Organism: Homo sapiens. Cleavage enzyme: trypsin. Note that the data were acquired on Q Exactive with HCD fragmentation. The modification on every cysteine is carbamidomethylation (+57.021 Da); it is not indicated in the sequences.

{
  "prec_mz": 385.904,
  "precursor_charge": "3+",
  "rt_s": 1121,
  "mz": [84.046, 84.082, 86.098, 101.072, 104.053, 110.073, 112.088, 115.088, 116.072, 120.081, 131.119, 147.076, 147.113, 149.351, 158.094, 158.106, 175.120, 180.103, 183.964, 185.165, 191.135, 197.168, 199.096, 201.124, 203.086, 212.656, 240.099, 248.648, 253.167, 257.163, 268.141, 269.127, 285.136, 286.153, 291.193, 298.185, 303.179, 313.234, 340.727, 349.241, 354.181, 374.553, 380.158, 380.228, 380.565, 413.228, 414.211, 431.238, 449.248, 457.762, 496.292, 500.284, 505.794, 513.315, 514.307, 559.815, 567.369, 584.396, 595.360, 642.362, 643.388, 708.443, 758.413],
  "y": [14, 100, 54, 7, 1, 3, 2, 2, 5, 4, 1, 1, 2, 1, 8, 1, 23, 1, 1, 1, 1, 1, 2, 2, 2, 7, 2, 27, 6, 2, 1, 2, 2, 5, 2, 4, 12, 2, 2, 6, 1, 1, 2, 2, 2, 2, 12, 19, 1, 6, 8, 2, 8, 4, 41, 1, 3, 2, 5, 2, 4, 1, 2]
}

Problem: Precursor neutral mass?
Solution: 1154.690 Da, which is the difference m/z − 1.00728 multiplied by 3.

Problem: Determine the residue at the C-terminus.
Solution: The residue is arginine (R).

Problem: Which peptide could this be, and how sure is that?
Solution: {"KLRDVLQQR": 0.99}

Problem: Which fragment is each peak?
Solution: [(84.046, "imm Q-NH3"), (84.082, "imm K-NH3"), (86.098, "imm L/I"), (101.072, "imm Q"), (112.088, "imm R-NH3"), (158.094, "y1-NH3+"), (175.120, "y1+"), (191.135, "b3-NH3++"), (248.648, "b4-NH3++"), (257.163, "b4++"), (286.153, "y2-NH3+"), (298.185, "b5-NH3++"), (303.179, "y2+"), (380.228, "p-NH3+++"), (380.565, "p-NH3+++ isotope"), (413.228, "y3-H2O+"), (414.211, "y3-NH3+"), (431.238, "y3+"), (449.248, "y7-NH3++"), (457.762, "y7++"), (496.292, "b4-NH3+"), (505.794, "y8-NH3++"), (513.315, "b4+"), (514.307, "y8++"), (595.360, "b5-NH3+"), (643.388, "y5+"), (708.443, "b6-NH3+"), (758.413, "y6+")]